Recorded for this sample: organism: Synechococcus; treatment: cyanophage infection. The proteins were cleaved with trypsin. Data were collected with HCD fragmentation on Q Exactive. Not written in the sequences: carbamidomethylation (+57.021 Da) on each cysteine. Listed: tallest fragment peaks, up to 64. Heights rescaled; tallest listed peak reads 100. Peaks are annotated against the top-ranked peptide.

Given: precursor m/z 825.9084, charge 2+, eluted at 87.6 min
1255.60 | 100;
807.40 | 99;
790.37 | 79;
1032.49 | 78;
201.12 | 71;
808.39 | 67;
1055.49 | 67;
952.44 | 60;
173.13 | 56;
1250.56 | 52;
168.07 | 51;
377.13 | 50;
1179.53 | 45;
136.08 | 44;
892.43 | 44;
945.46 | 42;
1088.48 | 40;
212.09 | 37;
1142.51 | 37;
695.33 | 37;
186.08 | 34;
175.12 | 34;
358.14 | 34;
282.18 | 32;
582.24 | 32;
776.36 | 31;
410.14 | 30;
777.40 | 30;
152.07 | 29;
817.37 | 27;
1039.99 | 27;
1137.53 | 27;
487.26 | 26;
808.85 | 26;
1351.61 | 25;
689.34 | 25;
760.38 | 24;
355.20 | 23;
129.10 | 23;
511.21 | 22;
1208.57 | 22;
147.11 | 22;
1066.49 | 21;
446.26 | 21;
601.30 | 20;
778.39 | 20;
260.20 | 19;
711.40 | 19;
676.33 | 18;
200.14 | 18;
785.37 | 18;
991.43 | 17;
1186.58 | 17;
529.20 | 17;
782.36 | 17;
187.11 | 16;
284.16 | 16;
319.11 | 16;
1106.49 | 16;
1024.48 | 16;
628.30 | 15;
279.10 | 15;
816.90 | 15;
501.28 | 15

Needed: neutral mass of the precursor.
Using (m/z − 1.00728) × 2, the mass is 1649.802 Da.

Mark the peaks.
y1-H2O at 129.10 | y1 at 147.11 | b2 at 187.11 | y2 at 260.20 | b3-H2O at 282.18 | y4 at 446.26 | b6-H2O at 601.30 | y6 at 689.34 | y7 at 760.38 | p-H2O 2+ at 816.90 | y9 at 945.46 | y10 at 1032.49 | y11 at 1179.53 | y12 at 1250.56 | y13 at 1351.61

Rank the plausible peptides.
VSLTAM[+15.9949]SGQANEGELK
Confidence in the match: good, 90%

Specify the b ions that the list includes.
b2.

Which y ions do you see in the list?
y1, y2, y4, y6, y7, y9, y10, y11, y12 and y13.

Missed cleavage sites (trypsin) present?
None were missed.